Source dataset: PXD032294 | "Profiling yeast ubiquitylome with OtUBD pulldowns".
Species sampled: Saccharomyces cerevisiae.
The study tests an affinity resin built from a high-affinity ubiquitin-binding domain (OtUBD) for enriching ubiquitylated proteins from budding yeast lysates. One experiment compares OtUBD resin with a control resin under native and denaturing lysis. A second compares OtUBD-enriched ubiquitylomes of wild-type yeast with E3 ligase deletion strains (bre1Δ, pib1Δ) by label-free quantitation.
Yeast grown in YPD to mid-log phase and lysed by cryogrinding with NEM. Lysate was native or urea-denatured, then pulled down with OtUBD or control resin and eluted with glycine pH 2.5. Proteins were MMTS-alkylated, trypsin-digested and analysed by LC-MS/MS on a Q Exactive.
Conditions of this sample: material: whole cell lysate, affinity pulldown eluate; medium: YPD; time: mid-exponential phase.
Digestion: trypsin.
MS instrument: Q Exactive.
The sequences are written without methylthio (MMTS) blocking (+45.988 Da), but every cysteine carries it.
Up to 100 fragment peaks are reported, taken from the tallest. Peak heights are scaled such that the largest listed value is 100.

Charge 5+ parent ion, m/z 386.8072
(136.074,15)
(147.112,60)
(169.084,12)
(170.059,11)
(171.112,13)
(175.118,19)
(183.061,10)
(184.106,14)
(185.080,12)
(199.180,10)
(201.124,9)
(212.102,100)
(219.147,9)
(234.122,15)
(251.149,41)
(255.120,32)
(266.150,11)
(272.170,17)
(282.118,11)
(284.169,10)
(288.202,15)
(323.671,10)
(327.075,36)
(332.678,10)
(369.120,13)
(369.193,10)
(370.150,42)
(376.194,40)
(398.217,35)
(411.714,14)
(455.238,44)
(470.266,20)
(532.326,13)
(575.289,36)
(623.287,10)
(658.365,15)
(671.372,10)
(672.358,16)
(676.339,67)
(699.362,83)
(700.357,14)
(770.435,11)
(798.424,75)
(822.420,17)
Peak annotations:
147.112,y1
284.169,y2
470.266,y4
332.678,y6 2+
376.194,y7 2+
822.420,y8
411.714,y8 2+
251.149,b2
398.217,b3
455.238,b4
699.362,b6
798.424,b7
323.671,y6-H2O 2+
770.435,a7
171.112,int VA
184.106,int PN-CO
212.102,int PN
282.118,int SGH
Best match: LHFGPFVPNVASGHSVHK [near certain, 99%]
Theoretical neutral mass: 1929.0009 Da
Mass error: -0.7 ppm
Backbone bonds with an ion: 11 of 17
Taxon: Saccharomyces cerevisiae
Order not shown by the fragments: L1-H2, P5-F6, P8-V10, G13-H14, S15-V16